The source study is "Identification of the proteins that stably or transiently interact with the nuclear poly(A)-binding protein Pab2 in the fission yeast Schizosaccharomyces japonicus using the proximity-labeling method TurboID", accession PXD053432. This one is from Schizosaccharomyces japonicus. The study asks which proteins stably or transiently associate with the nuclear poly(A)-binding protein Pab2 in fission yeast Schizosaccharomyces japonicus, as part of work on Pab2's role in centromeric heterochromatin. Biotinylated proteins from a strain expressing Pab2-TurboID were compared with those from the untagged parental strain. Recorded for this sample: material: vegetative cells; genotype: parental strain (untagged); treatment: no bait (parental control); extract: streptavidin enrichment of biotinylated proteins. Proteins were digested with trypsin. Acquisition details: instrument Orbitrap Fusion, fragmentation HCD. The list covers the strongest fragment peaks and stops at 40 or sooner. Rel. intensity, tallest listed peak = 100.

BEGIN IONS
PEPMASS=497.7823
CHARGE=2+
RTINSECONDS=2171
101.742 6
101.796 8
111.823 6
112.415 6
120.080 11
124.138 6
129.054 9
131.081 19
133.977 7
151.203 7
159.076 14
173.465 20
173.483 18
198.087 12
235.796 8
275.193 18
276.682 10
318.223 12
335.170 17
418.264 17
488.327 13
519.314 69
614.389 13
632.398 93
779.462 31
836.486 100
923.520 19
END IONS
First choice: ASGFLTGTIK (0.99)
Modified residues: none; Formula: C45H75N11O14; Intensity explained: 70%; Protein: Pyridoxal reductase (SJAG_01543, B6JY84); Species: Schizosaccharomyces japonicus
Fragment ions:
y4+: 418.264
y5+: 519.314
y6+: 632.398
y7+: 779.462
y8+: 836.486
y9+: 923.520
b2+: 159.076
y6-H2O+: 614.389
b3-H2O+: 198.087
a2+: 131.081
imm. F: 120.080